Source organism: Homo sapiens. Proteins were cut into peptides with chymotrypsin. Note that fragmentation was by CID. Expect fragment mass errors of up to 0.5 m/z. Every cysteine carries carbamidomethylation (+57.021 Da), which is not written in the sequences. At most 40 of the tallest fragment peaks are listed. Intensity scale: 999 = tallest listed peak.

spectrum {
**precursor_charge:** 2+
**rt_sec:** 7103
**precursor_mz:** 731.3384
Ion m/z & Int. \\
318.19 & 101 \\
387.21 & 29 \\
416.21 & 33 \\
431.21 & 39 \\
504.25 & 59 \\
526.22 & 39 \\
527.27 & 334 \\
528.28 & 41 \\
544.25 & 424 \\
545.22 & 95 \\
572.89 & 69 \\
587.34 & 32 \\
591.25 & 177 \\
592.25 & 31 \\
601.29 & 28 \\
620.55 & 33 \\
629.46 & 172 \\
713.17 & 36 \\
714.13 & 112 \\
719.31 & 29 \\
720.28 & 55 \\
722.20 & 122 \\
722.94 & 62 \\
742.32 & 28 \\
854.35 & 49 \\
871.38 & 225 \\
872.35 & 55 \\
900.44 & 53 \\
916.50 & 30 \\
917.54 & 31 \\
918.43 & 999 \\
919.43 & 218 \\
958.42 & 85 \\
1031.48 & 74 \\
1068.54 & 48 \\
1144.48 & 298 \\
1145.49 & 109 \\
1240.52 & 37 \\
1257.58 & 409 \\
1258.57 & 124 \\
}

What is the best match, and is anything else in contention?
QGMNLPTESGELW (confidence 0.99)

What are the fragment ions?
318.19  y2+
431.21  b4+
504.25  y4+
526.22  b5-H2O+
527.27  b5-NH3+
528.28  b5-NH3+ isotope
544.25  b5+
545.22  b5+ isotope
591.25  y5+
592.25  y5+ isotope
720.28  y6+
722.20  p-H2O++
742.32  b7+
854.35  b8-NH3+
871.38  b8+
872.35  b8+ isotope
900.44  y8-H2O+
918.43  y8+
919.43  y8+ isotope
958.42  b9+
1031.48  y9+
1144.48  b11+
1145.49  y10+
1240.52  b12-NH3+
1257.58  b12+